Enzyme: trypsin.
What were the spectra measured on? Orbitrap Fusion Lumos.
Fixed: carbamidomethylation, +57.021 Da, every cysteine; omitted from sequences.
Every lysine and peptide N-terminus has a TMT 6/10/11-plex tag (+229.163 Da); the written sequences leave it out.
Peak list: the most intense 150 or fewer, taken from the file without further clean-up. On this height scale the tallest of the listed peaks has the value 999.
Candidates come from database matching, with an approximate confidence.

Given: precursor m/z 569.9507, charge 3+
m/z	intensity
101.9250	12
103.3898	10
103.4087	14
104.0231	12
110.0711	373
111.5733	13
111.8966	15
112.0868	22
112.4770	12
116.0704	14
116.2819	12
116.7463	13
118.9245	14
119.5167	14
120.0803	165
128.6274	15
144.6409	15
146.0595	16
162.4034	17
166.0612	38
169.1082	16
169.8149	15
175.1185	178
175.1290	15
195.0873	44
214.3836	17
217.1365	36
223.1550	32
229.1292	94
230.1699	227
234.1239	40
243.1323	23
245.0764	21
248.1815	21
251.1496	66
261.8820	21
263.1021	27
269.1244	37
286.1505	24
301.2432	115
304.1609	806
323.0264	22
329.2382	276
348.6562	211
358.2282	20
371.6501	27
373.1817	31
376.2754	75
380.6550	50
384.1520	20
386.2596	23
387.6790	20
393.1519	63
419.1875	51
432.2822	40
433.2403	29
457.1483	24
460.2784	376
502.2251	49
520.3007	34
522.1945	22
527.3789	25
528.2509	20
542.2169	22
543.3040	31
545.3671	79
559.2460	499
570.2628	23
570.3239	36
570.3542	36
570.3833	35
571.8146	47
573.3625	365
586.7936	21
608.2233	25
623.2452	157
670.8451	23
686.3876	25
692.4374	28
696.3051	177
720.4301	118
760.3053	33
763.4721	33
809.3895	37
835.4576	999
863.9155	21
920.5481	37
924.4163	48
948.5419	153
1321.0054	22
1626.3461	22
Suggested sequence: VMLFDLHGM[+15.9949]DER - very high
Calculated monoisotopic mass: 1706.8323 Da; Matched intensity: 82%; Cleavages seen: 11 of 11; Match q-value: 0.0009; Precursor neutral mass: 1706.830 Da
Annotated peaks:
| m/z | ion |
|---|---|
| 835.46 | b(5) |
| 304.16 | y(2) |
| 559.25 | y(5)-CH4SO |
| 460.28 | b(2) |
| 110.07 | Imm-H |
| 573.36 | b(3) |
| 329.24 | b(1) |
| 230.17 | cleaved tag |
| 348.66 | y(6)-CH4SO^2 |
| 175.12 | y(1) |
| 696.31 | y(6)-CH4SO |
| 120.08 | Imm-F |
| 623.25 | y(5) |
| 948.54 | b(6) |
| 720.43 | b(4) |
| 301.24 | a(1) |
| 545.37 | a(3) |
| 251.15 | internal-LH |
| 419.19 | y(3) |
| 380.66 | y(6)^2 |
| 502.23 | y(4)-CH4SO |
| 924.42 | y(8)-CH4SO |
| 571.81 | b(8)^2 |
| 195.09 | internal-HG |
| 432.28 | a(2) |
| 809.39 | y(7)-CH4SO |
| 920.55 | a(6) |
| 760.31 | y(6) |
| 223.16 | internal-LH-CO |
| 543.30 | b(7)^2 |
| 692.44 | a(4) |
| 263.10 | internal-FD |
| 371.65 | y(6)-H2O^2 |
| 457.15 | internal-HGM[+15.9949]D |
| 286.15 | y(2)-H2O |
| 112.09 | Imm-R-NH3 |
| 245.08 | internal-DE |